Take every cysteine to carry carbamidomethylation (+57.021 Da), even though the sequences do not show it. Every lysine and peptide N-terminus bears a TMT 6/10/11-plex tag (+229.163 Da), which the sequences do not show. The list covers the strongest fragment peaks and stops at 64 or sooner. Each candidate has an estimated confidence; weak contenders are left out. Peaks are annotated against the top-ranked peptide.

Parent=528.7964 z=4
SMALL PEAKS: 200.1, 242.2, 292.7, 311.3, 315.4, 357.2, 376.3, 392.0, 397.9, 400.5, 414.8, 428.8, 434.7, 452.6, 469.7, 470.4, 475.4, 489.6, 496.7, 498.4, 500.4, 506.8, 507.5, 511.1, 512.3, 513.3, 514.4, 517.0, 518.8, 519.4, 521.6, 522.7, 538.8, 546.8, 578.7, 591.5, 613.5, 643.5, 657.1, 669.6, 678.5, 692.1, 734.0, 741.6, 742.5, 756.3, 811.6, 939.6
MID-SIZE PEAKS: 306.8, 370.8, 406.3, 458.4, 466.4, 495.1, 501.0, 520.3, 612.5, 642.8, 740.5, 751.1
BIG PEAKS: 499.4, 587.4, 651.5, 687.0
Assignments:
y1 +K 376.3
y2 +H 513.3
y6 2+ 466.4
y8 2+ +NQ 587.4
y9 2+ +Q 651.5
y9 3+ 434.7
y10 2+ +A 687.0
y10 3+ 458.4
y11 2+ +Q 751.1
y11 3+ 501.0
b2 +AV 400.5
b3 +V 499.4
b4 +L 612.5
b4 2+ 306.8
b5 +Q 740.5
b5 2+ 370.8
b6 +A 811.6
b6 2+ 406.3
b7 +Q 939.6
b7 2+ 470.4
b9 2+ +NQ 591.5
b10 2+ +M 657.1
b3 iso1 500.4
b4 iso1 613.5
b5 iso1 741.6
Candidate: AVVLQAQNQMSEAHK - 0.99
Theoretical neutral mass: 2111.1563 Da; Error: +0.1 ppm; Explained intensity: 76%; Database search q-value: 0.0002; Organism: Homo sapiens; Observed mass: 2111.156 Da; Order not fixed by the main ion series: A1-V2, N8-Q9, S11-A13

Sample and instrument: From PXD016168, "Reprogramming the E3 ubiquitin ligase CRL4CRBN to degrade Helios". Organism of origin: Homo sapiens. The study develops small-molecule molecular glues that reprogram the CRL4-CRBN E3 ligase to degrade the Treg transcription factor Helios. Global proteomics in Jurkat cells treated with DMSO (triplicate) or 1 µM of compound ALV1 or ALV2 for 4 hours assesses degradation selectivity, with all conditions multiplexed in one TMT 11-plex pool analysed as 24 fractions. Conditions of this sample: run type: fraction series; strain: Jurkat; material: cells; health: T-cell acute lymphoblastic leukemia cell line; time: 4 hours; tmt channels: vehicle (DMSO) x3, ALV1 1 µM, ALV2 1 µM; fraction: 23. The sample was digested using trypsin. Instrument used: Orbitrap Fusion Lumos. Fragmentation used: CID. The fragment scans are low resolution (about ±0.5 m/z).